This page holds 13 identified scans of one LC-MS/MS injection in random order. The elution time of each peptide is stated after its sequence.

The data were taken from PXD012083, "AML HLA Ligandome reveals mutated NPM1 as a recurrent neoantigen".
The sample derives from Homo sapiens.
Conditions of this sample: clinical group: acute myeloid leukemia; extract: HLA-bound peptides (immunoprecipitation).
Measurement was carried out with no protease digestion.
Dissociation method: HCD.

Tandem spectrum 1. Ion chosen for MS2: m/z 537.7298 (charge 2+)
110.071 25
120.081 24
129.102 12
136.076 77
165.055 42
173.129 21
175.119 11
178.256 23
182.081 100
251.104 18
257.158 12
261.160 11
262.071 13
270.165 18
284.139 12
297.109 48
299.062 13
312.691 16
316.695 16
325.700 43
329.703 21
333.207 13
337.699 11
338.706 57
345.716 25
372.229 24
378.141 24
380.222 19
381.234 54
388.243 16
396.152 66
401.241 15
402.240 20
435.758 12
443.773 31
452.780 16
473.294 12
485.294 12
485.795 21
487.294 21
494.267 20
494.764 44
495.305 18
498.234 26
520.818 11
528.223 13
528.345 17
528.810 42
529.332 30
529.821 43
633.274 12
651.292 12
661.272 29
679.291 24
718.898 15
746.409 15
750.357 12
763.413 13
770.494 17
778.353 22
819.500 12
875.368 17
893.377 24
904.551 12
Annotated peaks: 182.08 y(1) +Y, 297.11 y(2) +D, 396.15 b(3) +EEH, 679.29 b(5) +PW, 778.35 b(6) +V, 893.38 b(7) +D, 378.14 b(3)-H2O, 661.27 b(5)-H2O, 875.37 b(7)-H2O, 651.29 a(5), 750.36 a(6), 498.23 internal PWVD, 110.07 immonium H, 136.08 immonium Y
Peptide call: EEHPWVDY (probable, 95%)
tR = 65.5 min

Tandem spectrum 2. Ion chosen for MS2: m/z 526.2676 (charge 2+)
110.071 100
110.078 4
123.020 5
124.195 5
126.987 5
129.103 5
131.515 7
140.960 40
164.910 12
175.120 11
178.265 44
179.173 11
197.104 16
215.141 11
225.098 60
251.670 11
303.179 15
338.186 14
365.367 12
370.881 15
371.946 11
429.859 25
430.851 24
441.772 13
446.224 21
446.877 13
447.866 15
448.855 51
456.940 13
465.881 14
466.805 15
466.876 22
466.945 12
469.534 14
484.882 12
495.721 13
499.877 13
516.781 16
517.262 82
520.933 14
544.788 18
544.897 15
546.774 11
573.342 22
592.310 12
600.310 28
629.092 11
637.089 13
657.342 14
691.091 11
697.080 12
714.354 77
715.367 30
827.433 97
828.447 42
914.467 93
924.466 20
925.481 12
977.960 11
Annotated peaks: 175.12 y(1) +R, 303.18 y(2) +Q, 600.31 y(5) +APE, 657.34 y(6) +G, 714.35 y(7) +G, 827.43 y(8) +I, 914.47 y(9) +S, 225.10 b(2) +HS, 338.19 b(3) +I, 197.10 a(2), 517.26 prec-H2O++, 110.07 immonium H
Peptide call: HSIGGAPEQR (confident, 99%)
tR = 15.6 min

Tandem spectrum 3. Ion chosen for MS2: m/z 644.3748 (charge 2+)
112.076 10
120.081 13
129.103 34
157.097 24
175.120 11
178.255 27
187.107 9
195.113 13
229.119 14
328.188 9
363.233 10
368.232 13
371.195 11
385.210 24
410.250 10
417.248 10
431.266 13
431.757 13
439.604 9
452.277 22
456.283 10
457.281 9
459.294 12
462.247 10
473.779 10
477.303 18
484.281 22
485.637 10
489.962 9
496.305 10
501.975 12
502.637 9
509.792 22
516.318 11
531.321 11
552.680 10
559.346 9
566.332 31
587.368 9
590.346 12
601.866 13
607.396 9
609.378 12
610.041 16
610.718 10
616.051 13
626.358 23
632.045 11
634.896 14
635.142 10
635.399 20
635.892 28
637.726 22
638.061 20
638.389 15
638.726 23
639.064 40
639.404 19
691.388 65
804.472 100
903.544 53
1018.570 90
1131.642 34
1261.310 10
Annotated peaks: 175.12 y(1) +R, 462.25 y(3) +TW, 590.35 y(4) +K, 691.39 y(5) +T, 804.47 y(6) +I, 903.54 y(7) +V, 452.28 y(7)++, 1018.57 y(8) +D, 509.79 y(8)++, 1131.64 y(9) +I, 566.33 y(9)++, 157.10 b(2) +GV, 385.21 b(4) +ID, 484.28 b(5) +V, 129.10 a(2), 456.28 a(5), 229.12 internal ID, 328.19 internal VID
Peptide call: GVIDVITKTWR (confident, 99%)
tR = 85.5 min

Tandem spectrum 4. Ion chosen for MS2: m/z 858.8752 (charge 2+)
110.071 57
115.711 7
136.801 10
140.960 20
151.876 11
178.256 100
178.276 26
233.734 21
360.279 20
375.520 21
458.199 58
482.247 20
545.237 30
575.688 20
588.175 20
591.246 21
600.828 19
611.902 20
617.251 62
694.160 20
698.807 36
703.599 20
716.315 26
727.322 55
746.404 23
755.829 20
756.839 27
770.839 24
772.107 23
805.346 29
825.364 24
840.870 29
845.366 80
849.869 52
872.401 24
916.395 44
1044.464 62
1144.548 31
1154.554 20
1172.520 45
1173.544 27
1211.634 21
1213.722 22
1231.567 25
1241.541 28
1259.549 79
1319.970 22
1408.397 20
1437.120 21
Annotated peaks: 458.20 y(5), 545.24 y(6) +S, 872.40 y(9) +AQQ, 617.25 b(5), 716.32 b(6) +V, 845.37 b(7) +E, 916.40 b(8) +A, 1044.46 b(9) +Q, 1172.52 b(10) +Q, 1259.55 b(11) +S, 698.81 b(12)++ +H, 727.32 b(13)++ +G, 770.84 b(14)++ +S, 1241.54 b(11)-H2O, 805.35 b(15)-H2O++, 849.87 prec-H2O++, 110.07 immonium H
Peptide call: (ac)-SRESDVEAQQSHGSSA (confident, 99%)
tR = 27.5 min

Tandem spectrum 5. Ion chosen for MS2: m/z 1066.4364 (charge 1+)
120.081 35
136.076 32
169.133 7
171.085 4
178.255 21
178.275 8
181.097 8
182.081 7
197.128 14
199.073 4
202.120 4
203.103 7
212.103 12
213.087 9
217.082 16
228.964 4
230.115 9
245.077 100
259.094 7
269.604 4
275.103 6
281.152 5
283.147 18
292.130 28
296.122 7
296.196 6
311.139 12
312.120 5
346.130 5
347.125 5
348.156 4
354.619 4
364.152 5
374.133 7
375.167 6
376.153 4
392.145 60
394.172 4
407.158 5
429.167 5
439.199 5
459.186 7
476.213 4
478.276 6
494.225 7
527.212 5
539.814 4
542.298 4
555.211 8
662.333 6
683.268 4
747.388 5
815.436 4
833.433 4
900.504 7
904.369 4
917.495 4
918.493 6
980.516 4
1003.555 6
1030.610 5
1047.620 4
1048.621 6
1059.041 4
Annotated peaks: 182.08 y(1) +Y, 245.08 b(2) +DE, 392.15 b(3) +F, 555.21 b(4) +Y, 683.27 b(5) +Q, 494.23 y(4)-H2O, 217.08 a(2), 364.15 a(3), 527.21 a(4), 202.12 internal QT-CO, 203.10 internal TT, 212.10 internal QT-H2O, 230.12 internal QT, 292.13 internal YQ, 311.14 internal FY, 439.20 internal FYQ, 120.08 immonium F, 136.08 immonium Y
Peptide call: DEFYQTTY (probable, 95%)
tR = 68.2 min

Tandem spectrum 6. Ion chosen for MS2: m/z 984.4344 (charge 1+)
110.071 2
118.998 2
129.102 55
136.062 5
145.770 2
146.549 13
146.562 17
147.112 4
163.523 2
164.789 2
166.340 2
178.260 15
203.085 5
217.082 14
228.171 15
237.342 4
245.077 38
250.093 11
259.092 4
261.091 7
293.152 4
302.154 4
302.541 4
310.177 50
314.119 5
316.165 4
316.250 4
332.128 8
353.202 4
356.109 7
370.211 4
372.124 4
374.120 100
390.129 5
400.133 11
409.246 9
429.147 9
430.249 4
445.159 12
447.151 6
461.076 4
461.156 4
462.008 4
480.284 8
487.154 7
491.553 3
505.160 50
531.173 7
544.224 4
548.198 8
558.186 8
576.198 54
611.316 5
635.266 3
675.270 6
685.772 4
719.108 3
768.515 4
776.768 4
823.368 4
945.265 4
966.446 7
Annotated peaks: 310.18 y(2) +KY, 409.25 y(3) +V, 480.28 y(4) +A, 245.08 b(2) +DE, 374.12 b(3) +E, 505.16 b(4) +M, 576.20 b(5) +A, 675.27 b(6) +V, 487.15 b(4)-H2O, 558.19 b(5)-H2O, 217.08 a(2), 203.09 internal MA, 228.17 internal VK, 259.09 internal EE, 261.09 internal EM, 302.15 internal MAV, 314.12 internal EMA-H2O, 332.13 internal EMA, 430.25 internal MAVK
Peptide call: DEEMAVKY (confident, 99%)
tR = 50.7 min

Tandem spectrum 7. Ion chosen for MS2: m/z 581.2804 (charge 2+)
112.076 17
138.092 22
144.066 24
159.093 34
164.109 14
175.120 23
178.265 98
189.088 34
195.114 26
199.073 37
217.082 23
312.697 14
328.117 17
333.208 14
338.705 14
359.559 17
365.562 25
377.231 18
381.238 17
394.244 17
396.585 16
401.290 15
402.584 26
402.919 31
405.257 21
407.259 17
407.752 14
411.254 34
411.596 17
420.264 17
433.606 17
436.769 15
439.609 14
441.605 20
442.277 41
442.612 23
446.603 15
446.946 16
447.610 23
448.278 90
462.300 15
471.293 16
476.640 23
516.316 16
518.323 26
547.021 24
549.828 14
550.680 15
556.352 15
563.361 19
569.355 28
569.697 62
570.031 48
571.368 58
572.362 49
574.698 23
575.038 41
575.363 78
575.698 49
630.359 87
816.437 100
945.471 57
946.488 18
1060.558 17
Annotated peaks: 175.12 y(1) +R, 401.29 y(3) +IL, 516.32 y(4) +D, 630.36 y(5) +N, 816.44 y(6) +W, 945.47 y(7) +E, 217.08 b(2) +DT, 199.07 b(2)-H2O, 328.12 b(3)-H2O, 189.09 a(2), 159.09 immonium W
Peptide call: DTEWNDILR (confident, 99%)
tR = 80.4 min

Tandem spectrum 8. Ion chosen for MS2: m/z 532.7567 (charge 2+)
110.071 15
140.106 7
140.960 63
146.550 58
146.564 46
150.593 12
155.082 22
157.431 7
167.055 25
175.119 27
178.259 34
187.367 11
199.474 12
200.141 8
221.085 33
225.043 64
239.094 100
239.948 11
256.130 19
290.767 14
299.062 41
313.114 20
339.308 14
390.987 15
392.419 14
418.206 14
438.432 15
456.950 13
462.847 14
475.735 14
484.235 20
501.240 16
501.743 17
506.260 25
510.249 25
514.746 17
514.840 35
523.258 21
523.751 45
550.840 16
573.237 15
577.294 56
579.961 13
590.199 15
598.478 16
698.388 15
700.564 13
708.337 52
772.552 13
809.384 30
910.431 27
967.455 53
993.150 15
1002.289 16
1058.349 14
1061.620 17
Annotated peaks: 175.12 y(1) +R, 506.26 y(4) +GHH, 577.29 y(5) +A, 708.34 y(6) +M, 809.38 y(7) +T, 910.43 y(8) +T, 967.46 y(9) +G, 484.24 y(9)++, 155.08 b(2) +PG, 256.13 b(3) +T, 523.75 prec-H2O++, 110.07 immonium H
Peptide call: PGTTMAGHHR (confident, 99%)
tR = 12.2 min

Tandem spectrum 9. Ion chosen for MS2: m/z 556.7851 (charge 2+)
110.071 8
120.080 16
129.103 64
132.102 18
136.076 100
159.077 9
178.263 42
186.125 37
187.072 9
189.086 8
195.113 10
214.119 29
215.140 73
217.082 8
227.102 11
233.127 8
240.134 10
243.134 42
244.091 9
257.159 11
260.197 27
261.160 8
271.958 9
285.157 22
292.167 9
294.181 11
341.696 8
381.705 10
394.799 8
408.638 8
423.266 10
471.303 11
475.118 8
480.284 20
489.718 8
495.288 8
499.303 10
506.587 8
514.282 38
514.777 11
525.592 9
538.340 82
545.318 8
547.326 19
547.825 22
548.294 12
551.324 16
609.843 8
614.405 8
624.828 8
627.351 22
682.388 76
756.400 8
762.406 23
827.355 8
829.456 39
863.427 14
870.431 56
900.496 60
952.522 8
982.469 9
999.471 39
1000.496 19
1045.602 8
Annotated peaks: 132.10 y(1) +L, 260.20 y(2) +K, 423.27 y(3) +Y, 480.28 y(4) +G, 627.35 y(5) +F, 756.40 y(6) +E, 870.43 y(7) +N, 999.47 y(8) +E, 243.13 b(2) +LE, 982.47 y(8)-NH3, 215.14 a(2), 120.08 immonium F, 136.08 immonium Y
Peptide call: LENEFGYKL (confident, 99%)
tR = 73.7 min

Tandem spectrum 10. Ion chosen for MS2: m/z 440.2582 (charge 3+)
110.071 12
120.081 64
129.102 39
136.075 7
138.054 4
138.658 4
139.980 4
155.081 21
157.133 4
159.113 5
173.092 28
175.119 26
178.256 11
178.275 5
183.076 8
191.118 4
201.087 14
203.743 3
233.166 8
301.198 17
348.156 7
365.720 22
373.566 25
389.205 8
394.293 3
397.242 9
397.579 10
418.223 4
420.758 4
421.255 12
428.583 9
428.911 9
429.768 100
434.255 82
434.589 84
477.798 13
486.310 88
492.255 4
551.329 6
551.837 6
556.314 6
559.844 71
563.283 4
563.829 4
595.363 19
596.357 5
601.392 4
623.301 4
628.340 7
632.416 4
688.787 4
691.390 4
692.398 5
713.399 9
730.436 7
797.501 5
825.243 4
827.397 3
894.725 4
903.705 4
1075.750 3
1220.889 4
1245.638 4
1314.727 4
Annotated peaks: 175.12 y(1) +R, 601.39 y(5), 301.20 y(5)++, 730.44 y(6) +E, 365.72 y(6)++, 429.77 y(7)++ +K, 486.31 y(8)++ +L, 559.84 y(9)++ +F, 373.57 y(9)+++, 595.36 y(10)++ +A, 397.24 y(10)+++, 201.09 b(2) +EA, 348.16 b(3) +F, 420.76 y(7)-H2O++, 421.26 y(7)-NH3++, 477.80 y(8)-NH3++, 551.33 y(9)-NH3++, 183.08 b(2)-H2O, 173.09 a(2), 434.26 prec-H2O+++, 120.08 immonium F, 397.58 y(10)+++ isotope, 434.59 prec-H2O+++ isotope
Peptide call: EAFLKEAARKR (confident, 99%)
tR = 29.5 min

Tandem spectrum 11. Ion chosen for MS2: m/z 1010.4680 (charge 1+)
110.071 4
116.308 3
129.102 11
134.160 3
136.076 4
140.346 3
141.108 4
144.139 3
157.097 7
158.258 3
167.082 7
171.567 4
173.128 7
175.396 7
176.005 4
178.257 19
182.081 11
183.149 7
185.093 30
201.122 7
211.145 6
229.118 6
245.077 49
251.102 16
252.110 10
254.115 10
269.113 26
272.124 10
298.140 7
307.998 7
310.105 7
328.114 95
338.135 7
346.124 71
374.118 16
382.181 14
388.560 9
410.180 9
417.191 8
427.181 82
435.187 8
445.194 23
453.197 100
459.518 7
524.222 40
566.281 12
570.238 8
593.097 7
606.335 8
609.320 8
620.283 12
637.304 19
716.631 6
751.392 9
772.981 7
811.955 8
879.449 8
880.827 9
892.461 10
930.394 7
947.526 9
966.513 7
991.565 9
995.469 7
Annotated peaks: 182.08 y(1) +Y, 269.11 y(2) +S, 453.20 y(4) +PS, 566.28 y(5) +L, 245.08 b(2) +DE, 346.12 b(3) +T, 445.19 b(4) +V, 251.10 y(2)-H2O, 338.14 y(3)-H2O, 435.19 y(4)-H2O, 427.18 b(4)-H2O, 157.10 internal PS-CO, 167.08 internal PS-H2O, 173.13 internal TV-CO, 183.15 internal LP-CO, 185.09 internal PS, 201.12 internal TV, 211.15 internal LP, 254.12 internal PSS-H2O, 272.12 internal PSS, 136.08 immonium Y
Peptide call: DETVLPSSY (confident, 99%)
tR = 66.4 min

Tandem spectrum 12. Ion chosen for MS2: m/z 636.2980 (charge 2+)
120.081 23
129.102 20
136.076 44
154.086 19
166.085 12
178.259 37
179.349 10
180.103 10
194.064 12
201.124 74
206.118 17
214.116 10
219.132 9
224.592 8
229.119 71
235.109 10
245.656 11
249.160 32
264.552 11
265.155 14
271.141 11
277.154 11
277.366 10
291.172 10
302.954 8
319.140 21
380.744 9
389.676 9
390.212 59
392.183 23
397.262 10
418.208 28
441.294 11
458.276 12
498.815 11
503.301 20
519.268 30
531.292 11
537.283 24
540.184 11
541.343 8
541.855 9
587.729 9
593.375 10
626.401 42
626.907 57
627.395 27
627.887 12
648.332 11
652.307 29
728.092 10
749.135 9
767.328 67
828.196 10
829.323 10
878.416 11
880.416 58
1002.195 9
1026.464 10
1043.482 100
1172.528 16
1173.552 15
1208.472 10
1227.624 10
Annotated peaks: 166.09 y(1) +F, 537.28 y(4) +RNT, 652.31 y(5) +D, 767.33 y(6) +D, 880.42 y(7) +L, 1043.48 y(8) +Y, 1172.53 y(9) +E, 229.12 b(2) +VE, 392.18 b(3) +Y, 519.27 y(4)-H2O, 1026.46 y(8)-NH3, 201.12 a(2), 249.16 internal YL-CO, 277.15 internal YL, 120.08 immonium F, 136.08 immonium Y
Peptide call: VEYLDDRNTF (confident, 99%)
tR = 66.0 min

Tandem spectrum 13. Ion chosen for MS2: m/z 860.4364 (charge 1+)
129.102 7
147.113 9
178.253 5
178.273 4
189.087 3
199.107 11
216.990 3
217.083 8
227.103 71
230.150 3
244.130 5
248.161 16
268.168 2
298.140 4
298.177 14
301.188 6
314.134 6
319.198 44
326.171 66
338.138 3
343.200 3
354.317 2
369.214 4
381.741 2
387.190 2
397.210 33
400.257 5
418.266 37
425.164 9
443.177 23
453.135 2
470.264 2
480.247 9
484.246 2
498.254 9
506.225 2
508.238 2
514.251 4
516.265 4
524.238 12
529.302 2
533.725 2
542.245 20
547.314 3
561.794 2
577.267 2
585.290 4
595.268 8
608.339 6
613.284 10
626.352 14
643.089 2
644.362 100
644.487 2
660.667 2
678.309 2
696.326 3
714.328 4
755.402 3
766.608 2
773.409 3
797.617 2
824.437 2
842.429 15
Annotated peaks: 147.11 y(1) +K, 248.16 y(2) +T, 319.20 y(3) +A, 418.27 y(4) +V, 547.31 y(5) +E, 644.36 y(6) +P, 773.41 y(7) +E, 217.08 b(2) +SE, 314.13 b(3) +P, 443.18 b(4) +E, 542.25 b(5) +V, 613.28 b(6) +A, 714.33 b(7) +T, 129.10 y(1)-H2O, 230.15 y(2)-H2O, 301.19 y(3)-H2O, 400.26 y(4)-H2O, 529.30 y(5)-H2O, 626.35 y(6)-H2O, 755.40 y(7)-H2O, 425.16 b(4)-H2O, 524.24 b(5)-H2O, 595.27 b(6)-H2O, 696.33 b(7)-H2O, 189.09 a(2), 514.25 a(5), 585.29 a(6), 842.43 prec-H2O, 199.11 internal EP-CO, 227.10 internal EP, 326.17 internal PEV, 397.21 internal PEVA, 498.25 internal PEVAT
Peptide call: SEPEVATK (confident, 99%)
tR = 30.8 min